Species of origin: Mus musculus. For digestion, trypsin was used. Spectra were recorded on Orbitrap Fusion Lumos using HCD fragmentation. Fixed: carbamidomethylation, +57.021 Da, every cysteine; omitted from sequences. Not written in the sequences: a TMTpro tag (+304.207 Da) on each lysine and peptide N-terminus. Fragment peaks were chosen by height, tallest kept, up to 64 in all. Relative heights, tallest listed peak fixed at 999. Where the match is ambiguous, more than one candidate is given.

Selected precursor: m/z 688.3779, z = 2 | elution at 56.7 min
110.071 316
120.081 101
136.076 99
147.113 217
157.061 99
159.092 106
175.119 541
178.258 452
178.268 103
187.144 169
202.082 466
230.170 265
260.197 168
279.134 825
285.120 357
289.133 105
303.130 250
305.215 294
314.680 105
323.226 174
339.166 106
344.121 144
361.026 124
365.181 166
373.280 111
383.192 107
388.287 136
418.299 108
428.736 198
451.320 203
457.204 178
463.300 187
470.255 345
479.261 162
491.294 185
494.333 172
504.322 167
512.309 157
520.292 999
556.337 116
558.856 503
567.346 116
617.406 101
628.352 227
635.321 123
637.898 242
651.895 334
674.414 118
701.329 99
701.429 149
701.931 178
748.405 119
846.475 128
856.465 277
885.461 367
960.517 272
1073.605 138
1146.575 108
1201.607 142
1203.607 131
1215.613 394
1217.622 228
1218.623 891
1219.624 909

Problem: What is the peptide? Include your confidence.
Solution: WHIDTIMR, probability 99%

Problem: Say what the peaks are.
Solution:
ion	m/z
imm H	110.07
imm W	159.09
y1	175.12
y2-NH3	289.13
tag ion	305.22
b4(2+)	428.74
a1	463.30
b5-H2O(2+)	470.26
b5(2+)	479.26
b1	491.29
y4	520.29
b2	628.35
y5	635.32
y6	748.41
b4	856.47
y7	885.46

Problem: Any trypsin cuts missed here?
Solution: None present.

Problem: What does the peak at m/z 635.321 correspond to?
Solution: The m/z 635.321 peak is y5, meaning the last 5 residues (DTIMR), charge 1+.

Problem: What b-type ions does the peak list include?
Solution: b1, b2, b4 and b5.

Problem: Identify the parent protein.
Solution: AP-1 complex subunit gamma-1 (Ap1g1, P22892), residues 417 to 424.